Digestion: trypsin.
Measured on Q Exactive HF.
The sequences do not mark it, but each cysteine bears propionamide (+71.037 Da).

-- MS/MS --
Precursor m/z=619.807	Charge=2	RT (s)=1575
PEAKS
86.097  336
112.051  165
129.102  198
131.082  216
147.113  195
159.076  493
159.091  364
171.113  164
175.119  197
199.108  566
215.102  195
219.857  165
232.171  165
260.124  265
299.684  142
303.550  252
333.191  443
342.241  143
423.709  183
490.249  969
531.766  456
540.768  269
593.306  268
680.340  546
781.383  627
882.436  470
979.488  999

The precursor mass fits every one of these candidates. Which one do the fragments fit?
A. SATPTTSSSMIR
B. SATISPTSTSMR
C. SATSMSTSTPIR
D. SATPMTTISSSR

Answer: A
The number of matched b and y ions is 10 for A, 6 for B, 6 for C and 7 for D.

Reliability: very high
Peaks accounted for:
mz,ion
86.097,L/I immonium
131.082,a2
159.076,b2
171.113,int TP-CO
175.119,y1
199.108,int TP
260.124,b3
490.249,y9++
531.766,y10-H2O++
540.768,y10++
593.306,y5
680.340,y6
781.383,y7
882.436,y8
979.488,y9